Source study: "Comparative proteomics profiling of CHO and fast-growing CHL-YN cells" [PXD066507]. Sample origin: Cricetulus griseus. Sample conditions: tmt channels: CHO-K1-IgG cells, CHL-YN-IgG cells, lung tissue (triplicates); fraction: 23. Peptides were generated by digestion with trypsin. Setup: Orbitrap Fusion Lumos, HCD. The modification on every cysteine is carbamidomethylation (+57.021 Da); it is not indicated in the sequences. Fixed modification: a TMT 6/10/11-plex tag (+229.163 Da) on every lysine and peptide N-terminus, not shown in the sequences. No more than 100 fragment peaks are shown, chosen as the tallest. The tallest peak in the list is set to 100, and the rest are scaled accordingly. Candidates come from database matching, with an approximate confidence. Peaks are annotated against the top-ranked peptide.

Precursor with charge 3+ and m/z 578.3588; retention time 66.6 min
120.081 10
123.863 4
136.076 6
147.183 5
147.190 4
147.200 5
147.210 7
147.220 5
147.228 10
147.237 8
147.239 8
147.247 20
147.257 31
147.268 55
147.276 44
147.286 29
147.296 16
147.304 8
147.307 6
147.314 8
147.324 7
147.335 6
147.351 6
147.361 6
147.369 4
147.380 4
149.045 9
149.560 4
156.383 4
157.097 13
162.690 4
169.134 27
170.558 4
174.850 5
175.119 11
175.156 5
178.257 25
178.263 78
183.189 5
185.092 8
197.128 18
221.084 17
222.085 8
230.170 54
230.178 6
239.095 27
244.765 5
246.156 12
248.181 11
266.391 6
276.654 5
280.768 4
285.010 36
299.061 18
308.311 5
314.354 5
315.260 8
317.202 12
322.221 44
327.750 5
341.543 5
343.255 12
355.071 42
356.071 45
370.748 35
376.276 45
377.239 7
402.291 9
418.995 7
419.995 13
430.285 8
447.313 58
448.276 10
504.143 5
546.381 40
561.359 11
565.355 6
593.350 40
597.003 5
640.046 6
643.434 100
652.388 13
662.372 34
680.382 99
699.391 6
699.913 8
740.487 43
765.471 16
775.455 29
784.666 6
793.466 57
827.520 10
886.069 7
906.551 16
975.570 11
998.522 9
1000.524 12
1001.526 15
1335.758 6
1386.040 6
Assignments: 376.276 -> y1 +K, 447.313 -> y2 +A, 546.381 -> y3 +V, 643.434 -> y4 +P, 322.221 -> y4 2+, 740.487 -> y5 +P, 370.748 -> y5 2+, 827.520 -> y6 +S, 317.202 -> b1 +S, 430.285 -> b2 +L, 593.350 -> b3 +Y, 680.382 -> b4 +S, 793.466 -> b5 +I, 906.551 -> b6 +I, 662.372 -> b4-H2O, 775.455 -> b5-H2O, 975.570 -> b7-H2O, 402.291 -> a2, 565.355 -> a3, 652.388 -> a4, 765.471 -> a5, 157.097 -> int SP-CO, 169.134 -> int PV-CO, 185.092 -> int SP, 197.128 -> int PV, 136.076 -> Y immonium, 230.170 -> cleaved tag
Leading candidate: SLYSIISPPVAK, 0.99
PTMs: only the fixed ones; Chemical formula: C76[13C]8H139N15[15N]2O21; Mass error: +0.3 ppm; Matched intensity: 49%; Species: Cricetulus griseus; Precursor neutral mass: 1732.055 Da